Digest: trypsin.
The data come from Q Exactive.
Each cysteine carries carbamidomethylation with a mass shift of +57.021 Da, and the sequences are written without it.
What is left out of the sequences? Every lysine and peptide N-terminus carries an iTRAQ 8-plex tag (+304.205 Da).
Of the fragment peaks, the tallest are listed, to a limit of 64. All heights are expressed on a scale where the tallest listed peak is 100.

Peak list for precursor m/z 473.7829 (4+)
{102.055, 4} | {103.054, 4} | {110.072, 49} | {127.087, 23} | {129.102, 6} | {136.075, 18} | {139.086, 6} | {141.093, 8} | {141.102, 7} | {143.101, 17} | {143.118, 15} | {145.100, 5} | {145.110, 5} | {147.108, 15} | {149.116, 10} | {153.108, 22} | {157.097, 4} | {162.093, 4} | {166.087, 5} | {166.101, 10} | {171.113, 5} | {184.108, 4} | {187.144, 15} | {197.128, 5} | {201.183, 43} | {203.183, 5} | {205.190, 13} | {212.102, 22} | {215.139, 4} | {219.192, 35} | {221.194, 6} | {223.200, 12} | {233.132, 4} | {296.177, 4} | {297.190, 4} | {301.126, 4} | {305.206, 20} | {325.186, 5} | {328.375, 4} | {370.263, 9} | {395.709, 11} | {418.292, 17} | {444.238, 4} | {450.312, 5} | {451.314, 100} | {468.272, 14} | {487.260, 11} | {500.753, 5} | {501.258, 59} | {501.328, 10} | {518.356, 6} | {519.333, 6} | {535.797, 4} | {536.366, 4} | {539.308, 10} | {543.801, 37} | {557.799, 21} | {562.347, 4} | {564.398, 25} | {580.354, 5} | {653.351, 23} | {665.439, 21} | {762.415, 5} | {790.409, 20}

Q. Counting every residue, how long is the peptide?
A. Residues: 11.

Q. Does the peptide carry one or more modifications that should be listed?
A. No, none to report.

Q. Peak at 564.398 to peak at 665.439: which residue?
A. For a gap of 101.041, the match is threonine (T), with residue mass 101.048.

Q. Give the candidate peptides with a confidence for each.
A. YGQHPNIITLK
Match confidence: confident, 99%

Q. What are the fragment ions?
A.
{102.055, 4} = ? | {103.054, 4} = ? | {110.072, 49} = imm H | {127.087, 23} = ? | {129.102, 6} = ? | {136.075, 18} = imm Y | {139.086, 6} = ? | {141.093, 8} = ? | {141.102, 7} = ? | {143.101, 17} = ? | {143.118, 15} = ? | {145.100, 5} = ? | {145.110, 5} = ? | {147.108, 15} = ? | {149.116, 10} = ? | {153.108, 22} = ? | {157.097, 4} = ? | {162.093, 4} = ? | {166.087, 5} = ? | {166.101, 10} = ? | {171.113, 5} = ? | {184.108, 4} = int PN-CO | {187.144, 15} = int IT-CO | {197.128, 5} = int IT-H2O | {201.183, 43} = ? | {203.183, 5} = ? | {205.190, 13} = ? | {212.102, 22} = int PN | {215.139, 4} = int IT | {219.192, 35} = ? | {221.194, 6} = ? | {223.200, 12} = ? | {233.132, 4} = ? | {296.177, 4} = ? | {297.190, 4} = ? | {301.126, 4} = ? | {305.206, 20} = ? | {325.186, 5} = int PNI | {328.375, 4} = ? | {370.263, 9} = ? | {395.709, 11} = b4++ | {418.292, 17} = ? | {444.238, 4} = b5++ | {450.312, 5} = ? | {451.314, 100} = y1+ | {468.272, 14} = b1+ | {487.260, 11} = ? | {500.753, 5} = ? | {501.258, 59} = b6++ | {501.328, 10} = ? | {518.356, 6} = ? | {519.333, 6} = ? | {535.797, 4} = ? | {536.366, 4} = ? | {539.308, 10} = ? | {543.801, 37} = ? | {557.799, 21} = b7++ | {562.347, 4} = ? | {564.398, 25} = y2+ | {580.354, 5} = ? | {653.351, 23} = b3+ | {665.439, 21} = y3+ | {762.415, 5} = a4+ | {790.409, 20} = b4+

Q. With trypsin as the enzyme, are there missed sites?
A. Missed cleavages: none.

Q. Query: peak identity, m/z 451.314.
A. The ion y1+ accounts for m/z 451.314: the last residue (K), charge 1+.

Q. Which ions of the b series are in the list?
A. b1, b3, b4, b5, b6 and b7.

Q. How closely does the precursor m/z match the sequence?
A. The computed m/z is 473.7858; the error is therefore -6.1 ppm.